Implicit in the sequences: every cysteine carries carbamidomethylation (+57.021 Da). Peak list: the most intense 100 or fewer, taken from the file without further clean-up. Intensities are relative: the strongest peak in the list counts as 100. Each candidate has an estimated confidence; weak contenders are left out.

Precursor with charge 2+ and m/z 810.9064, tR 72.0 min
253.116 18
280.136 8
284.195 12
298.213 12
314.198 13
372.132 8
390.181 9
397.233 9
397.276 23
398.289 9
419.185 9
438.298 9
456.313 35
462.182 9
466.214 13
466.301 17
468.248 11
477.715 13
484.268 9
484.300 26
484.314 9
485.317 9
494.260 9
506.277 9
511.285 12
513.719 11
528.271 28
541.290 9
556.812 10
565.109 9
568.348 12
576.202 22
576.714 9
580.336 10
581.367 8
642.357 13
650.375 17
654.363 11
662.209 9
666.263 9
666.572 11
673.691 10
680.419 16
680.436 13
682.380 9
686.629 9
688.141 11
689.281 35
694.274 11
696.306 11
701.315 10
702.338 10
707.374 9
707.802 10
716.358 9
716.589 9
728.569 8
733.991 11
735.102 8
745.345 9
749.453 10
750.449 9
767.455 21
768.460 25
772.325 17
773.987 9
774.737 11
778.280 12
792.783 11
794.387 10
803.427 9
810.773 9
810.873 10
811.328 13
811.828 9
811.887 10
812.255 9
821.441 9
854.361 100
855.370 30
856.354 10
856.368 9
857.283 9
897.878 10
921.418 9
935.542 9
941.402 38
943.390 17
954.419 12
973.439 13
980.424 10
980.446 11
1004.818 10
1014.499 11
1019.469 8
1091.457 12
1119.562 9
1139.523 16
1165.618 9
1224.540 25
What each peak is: 253.116 = y2, 284.195 = b3, 397.276 = b4, 456.313 = a5, 466.301 = b5-18, 484.314 = b5, 581.367 = b6, 680.436 = b7, 749.453 = b8-18, 767.455 = b8, 854.361 = y8, 855.370 = y8 13C, 856.368 = y8 13C2, 941.402 = y9, 1224.540 = y12
Candidates, best first:
1. AVLLSPVSPSSGCLSF | fairly high, 85%
2. something unlisted | very low, 15%
Modified residues: only the fixed ones
Calculated mass: 1619.8229 Da
Mass error: -15.2 ppm
Share of listed intensity explained: 27%
Measured neutral mass: 1619.798 Da
Cleavage: one end was not made by the enzyme
Order not fixed by the main ion series: A1-L3, P9-L14, S15-F16

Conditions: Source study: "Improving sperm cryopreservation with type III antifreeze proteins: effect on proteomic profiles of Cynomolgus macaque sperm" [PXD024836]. Recorded for this sample: organism: Macaca fascicularis; material: sperm. Digestion protease: trypsin. The data come from timsTOF Pro.